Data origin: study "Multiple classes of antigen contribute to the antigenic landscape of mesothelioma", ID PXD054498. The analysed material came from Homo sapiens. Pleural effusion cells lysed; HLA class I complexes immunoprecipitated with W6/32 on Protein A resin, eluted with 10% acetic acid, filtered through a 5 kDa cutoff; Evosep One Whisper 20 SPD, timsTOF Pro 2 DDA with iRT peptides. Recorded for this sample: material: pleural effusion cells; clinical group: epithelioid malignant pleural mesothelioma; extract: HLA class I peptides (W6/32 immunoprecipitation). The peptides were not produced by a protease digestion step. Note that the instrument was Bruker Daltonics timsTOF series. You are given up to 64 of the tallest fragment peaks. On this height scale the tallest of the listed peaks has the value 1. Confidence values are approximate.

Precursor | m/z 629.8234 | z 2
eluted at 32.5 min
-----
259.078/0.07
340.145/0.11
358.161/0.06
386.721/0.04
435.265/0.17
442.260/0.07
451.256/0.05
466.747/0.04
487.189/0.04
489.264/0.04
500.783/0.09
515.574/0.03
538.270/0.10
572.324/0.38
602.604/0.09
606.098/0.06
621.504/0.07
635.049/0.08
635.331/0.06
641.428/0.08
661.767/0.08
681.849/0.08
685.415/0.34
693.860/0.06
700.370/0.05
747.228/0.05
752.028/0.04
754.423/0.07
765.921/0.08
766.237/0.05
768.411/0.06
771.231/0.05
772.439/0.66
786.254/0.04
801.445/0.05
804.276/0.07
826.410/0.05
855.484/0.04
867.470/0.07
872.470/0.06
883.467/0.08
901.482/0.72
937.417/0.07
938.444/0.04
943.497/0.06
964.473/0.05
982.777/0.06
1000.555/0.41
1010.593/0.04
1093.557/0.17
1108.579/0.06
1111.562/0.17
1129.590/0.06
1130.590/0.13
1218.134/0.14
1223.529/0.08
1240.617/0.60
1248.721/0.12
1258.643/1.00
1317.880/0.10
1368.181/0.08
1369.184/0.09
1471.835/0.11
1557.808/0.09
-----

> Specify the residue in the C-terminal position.
Phenylalanine, i.e. F.

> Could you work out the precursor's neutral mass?
1257.632 Da, calculated as (m/z − 1.00728) × 2.

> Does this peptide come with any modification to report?
No, there is none to report.

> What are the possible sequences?
1) EEVESLHLRF: 99%

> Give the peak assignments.
340.15,b3-H2O
358.16,b3
386.72,y6++
435.27,y3
451.26,y7++
487.19,b4
500.78,y8++
538.27,b9-H2O++
572.32,y4
685.42,y5
754.42,y6-H2O
772.44,y6
883.47,y7-H2O
901.48,y7
1000.56,y8
1093.56,b9
1111.56,y9-H2O
1129.59,y9
1258.64,p

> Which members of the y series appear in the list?
y3, y4, y5, y6, y7, y8 and y9.

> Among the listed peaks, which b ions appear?
b3, b4 and b9.

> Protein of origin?
DnaJ homolog subfamily C member 13 (DNAJC13, O75165), residues 352 to 361.

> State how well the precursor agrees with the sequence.
The mass error is -2.5 ppm, as the calculated m/z is 629.8250.